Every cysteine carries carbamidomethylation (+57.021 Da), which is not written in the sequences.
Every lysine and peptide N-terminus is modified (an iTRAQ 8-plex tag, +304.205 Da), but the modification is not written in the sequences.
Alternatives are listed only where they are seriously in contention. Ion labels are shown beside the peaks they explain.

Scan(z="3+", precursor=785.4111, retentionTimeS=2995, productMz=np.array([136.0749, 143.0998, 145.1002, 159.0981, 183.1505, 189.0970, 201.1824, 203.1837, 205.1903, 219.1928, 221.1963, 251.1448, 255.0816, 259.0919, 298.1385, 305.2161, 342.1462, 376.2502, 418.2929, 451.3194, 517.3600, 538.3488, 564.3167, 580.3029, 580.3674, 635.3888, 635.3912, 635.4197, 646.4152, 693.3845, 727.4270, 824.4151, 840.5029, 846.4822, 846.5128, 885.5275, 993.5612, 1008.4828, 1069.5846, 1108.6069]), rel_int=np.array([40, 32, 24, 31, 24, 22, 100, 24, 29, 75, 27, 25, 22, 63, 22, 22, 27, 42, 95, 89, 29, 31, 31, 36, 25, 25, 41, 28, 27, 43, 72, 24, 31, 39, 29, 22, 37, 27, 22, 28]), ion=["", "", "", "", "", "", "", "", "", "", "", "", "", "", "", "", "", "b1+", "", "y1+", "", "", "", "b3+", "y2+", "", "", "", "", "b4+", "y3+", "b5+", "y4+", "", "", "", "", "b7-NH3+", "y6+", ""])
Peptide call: AM[Oxidation]GIMNSFINDIFEK [almost certain, 98%]
Modified residues: oxidation on M2 | Calculated monoisotopic mass: 2353.2271 Da | Bonds covered: 9 of 14 | Precursor neutral mass: 2353.211 Da

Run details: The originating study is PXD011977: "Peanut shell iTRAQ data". Source organism: Arachis hypogaea. Sample details: run type: fraction series; material: shell; extract: high-pH reversed-phase peptide fraction; itraq channels: mixed treatment conditions. The proteins had been digested by trypsin. Measured on TripleTOF 5600.